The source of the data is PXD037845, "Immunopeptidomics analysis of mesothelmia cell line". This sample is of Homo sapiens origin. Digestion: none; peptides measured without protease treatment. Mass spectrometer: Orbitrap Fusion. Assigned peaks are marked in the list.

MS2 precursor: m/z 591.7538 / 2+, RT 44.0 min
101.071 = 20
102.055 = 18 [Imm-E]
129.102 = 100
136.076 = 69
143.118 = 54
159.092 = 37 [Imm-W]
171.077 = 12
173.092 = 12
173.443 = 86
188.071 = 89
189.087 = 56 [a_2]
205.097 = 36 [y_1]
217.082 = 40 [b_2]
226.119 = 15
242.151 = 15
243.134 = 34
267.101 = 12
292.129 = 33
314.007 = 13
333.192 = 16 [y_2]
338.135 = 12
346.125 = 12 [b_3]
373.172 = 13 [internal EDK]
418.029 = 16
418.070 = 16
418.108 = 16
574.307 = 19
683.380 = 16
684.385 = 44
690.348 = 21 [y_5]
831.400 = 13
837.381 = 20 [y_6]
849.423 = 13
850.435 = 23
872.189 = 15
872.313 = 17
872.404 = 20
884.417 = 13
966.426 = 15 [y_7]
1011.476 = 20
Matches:
  SEEM(ox)LEDKW, probability 0.99
Mods: oxidation on M4
Theoretical neutral mass: 1181.4911 Da
Backbone bonds with an ion: 5 of 8
Protein: Probable ATP-dependent RNA helicase DHX37 (DHX37, Q8IY37)
Position in protein: 943-951
Organism: Homo sapiens